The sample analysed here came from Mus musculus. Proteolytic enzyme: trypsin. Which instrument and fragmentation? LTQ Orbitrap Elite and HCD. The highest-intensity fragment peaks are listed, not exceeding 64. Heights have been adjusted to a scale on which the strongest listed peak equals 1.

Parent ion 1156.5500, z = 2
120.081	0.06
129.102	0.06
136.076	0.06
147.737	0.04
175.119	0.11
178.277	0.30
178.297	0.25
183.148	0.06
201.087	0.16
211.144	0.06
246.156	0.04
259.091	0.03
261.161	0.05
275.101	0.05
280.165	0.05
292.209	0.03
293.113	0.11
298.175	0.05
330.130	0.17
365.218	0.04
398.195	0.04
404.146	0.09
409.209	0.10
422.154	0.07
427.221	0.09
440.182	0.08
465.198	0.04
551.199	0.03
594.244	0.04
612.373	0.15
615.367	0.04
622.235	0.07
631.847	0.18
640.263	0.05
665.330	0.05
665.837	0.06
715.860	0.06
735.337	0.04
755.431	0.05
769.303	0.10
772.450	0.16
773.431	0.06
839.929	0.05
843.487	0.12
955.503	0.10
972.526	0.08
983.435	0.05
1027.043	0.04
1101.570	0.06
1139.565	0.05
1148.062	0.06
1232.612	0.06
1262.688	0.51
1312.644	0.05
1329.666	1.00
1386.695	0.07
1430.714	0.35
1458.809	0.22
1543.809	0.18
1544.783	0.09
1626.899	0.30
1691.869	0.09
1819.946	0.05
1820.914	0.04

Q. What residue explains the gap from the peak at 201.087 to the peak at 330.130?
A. The interval measures 129.043 and matches glutamate (E), residue mass 129.043.

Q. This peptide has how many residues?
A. 20 residues.

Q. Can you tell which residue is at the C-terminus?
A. The residue is arginine (R).

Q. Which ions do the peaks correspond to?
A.
175.12  y1 +R
246.16  y2 +A
772.45  y7
843.49  y8 +A
972.53  y9 +E
1101.57  y10 +E
1232.61  y11 +M
1329.67  y12 +P
665.33  y12^2
1430.71  y13 +T
715.86  y13^2
1543.81  y14 +L
201.09  b2 +AE
330.13  b3 +E
622.24  b5 +YE
769.30  b6 +F
983.44  b8 +LT
955.50  y9-NH3
1312.64  y12-NH3
594.24  a5
259.09  internal-EE
261.16  internal-FL
275.10  internal-EY-H2O
293.11  internal-EY
404.15  internal-EEY-H2O
422.15  internal-EEY
440.18  internal-YEF
551.20  internal-EEYE
120.08  F immonium
136.08  Y immonium
665.84  y12^2 isotope

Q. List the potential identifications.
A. AEEYEFLTPMEEAPKGMLAR, almost certain, 99%

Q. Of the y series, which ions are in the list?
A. y1, y2, y7, y8, y9, y10, y11, y12, y13 and y14.